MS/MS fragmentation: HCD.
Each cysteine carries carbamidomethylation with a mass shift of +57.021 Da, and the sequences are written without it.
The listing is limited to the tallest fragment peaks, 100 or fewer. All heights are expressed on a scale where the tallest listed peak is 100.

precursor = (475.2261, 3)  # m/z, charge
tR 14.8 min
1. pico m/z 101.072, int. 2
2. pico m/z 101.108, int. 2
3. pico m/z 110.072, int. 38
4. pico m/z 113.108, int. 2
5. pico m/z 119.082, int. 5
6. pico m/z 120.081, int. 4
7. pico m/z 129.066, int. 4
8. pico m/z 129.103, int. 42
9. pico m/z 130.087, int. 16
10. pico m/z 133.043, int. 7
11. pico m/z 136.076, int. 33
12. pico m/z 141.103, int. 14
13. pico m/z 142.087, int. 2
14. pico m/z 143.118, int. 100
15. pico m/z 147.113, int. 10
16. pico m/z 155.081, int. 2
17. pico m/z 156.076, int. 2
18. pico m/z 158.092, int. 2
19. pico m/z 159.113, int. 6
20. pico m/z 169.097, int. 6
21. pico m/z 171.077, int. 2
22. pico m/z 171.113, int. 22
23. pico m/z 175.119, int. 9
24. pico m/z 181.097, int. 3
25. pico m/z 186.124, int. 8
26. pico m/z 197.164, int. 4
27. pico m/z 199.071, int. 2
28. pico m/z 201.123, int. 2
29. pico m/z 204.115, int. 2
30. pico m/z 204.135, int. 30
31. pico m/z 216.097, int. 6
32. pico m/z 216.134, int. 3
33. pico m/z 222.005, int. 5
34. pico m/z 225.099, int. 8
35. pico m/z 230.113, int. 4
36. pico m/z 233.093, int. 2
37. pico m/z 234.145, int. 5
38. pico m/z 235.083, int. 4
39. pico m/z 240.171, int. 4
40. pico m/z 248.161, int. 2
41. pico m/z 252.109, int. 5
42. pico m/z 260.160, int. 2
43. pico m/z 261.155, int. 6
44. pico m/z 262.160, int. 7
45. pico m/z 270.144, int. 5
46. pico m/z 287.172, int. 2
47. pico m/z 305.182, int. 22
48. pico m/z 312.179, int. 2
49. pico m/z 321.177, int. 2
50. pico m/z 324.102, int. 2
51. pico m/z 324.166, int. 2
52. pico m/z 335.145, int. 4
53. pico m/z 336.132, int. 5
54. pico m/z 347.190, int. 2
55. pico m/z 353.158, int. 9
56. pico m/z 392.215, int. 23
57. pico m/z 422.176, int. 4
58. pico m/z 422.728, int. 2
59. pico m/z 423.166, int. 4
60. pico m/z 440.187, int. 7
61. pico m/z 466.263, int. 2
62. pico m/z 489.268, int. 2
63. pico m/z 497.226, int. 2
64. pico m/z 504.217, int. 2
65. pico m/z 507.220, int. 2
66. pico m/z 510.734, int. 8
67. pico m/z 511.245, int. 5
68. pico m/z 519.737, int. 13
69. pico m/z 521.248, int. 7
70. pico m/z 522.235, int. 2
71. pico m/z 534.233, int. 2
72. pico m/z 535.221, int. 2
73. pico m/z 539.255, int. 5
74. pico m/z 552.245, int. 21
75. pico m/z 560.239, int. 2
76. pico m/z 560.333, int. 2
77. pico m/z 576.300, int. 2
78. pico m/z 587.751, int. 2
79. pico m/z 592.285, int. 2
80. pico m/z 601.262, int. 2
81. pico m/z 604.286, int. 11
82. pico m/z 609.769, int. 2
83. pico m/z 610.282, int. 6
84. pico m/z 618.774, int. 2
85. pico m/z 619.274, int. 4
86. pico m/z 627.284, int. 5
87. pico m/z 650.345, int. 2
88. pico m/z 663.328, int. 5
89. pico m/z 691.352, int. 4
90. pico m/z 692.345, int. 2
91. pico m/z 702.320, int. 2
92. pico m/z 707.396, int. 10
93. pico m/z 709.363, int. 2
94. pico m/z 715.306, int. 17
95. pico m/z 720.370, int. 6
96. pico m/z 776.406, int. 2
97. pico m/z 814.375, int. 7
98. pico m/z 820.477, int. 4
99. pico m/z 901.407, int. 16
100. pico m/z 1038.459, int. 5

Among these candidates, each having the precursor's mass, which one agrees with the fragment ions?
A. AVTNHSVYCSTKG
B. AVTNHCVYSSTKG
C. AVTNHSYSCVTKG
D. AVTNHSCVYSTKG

A

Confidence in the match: 99%
Fragment matches: 204.135 y2 | 305.182 y3 | 392.215 y4 | 552.245 y5 | 715.306 y6 | 814.375 y7 | 901.407 y8 | 1038.459 y9 | 519.737 y9++ | 627.284 y11++ | 171.113 b2 | 709.363 b7 | 186.124 y2-H2O | 287.172 y3-H2O | 534.233 y5-H2O | 535.221 y5-NH3 | 510.734 y9-H2O++ | 618.774 y11-NH3++ | 592.285 b6-H2O | 691.352 b7-H2O | 692.345 b7-NH3 | 143.118 a2 | 201.123 int VT | 216.097 int TN | 225.099 int HS | 252.109 int NH | 324.102 int YC | 324.166 int HSV | 335.145 int TNH-H2O | 353.158 int TNH | 440.187 int TNHS | 101.108 Imm-K | 110.072 Imm-H | 133.043 Imm-C(cam) | 136.076 Imm-Y